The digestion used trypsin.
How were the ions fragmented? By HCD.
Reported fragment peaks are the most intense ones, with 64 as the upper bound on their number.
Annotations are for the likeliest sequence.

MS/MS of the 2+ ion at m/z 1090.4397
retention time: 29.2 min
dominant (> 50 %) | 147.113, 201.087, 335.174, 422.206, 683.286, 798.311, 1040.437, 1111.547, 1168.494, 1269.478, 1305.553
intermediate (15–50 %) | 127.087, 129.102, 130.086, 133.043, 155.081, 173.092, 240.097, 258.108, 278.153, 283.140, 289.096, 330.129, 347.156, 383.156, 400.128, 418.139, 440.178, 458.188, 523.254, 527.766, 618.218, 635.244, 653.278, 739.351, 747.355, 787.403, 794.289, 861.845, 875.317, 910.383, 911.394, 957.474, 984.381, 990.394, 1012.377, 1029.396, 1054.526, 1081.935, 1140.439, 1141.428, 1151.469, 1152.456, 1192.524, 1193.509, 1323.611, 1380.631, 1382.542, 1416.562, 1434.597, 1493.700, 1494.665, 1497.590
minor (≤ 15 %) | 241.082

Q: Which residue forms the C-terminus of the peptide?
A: Lysine, K.

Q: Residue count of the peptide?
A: Number of residues: 18.

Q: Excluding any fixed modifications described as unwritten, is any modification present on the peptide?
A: Yes, it is modified: carbamidomethylation on C5 and carbamidomethylation on C13.

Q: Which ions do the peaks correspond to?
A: 147.11 (y1), 278.15 (y2), 335.17 (y3), 422.21 (y4), 523.25 (y5), 683.29 (y6), 798.31 (y7), 911.39 (y8), 1040.44 (y9), 1168.49 (y10), 1305.55 (y11), 653.28 (y11 2+), 1434.60 (y12), 861.85 (y14 2+), 990.39 (y16 2+), 201.09 (b2), 330.13 (b3), 458.19 (b4), 618.22 (b5), 875.32 (b7), 1012.38 (b8), 1140.44 (b9), 1269.48 (b10), 635.24 (b10 2+), 1497.59 (b12), 129.10 (y1-H2O), 130.09 (y1-NH3), 1151.47 (y10-NH3), 440.18 (b4-H2O), 173.09 (a2), 984.38 (a8), 240.10 (EQ-H2O internal), 258.11 (EQ internal), 289.10 (QC[Carbamidomethyl] internal), 400.13 (EQC[Carbamidomethyl]-H2O internal), 418.14 (EQC[Carbamidomethyl] internal), 133.04 (Imm-C(cam))

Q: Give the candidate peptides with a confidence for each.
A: AEEQC[Carbamidomethyl]QEHQELDC[Carbamidomethyl]TSGMK (very strong)

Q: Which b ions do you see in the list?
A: b2, b3, b4, b5, b7, b8, b9, b10 and b12.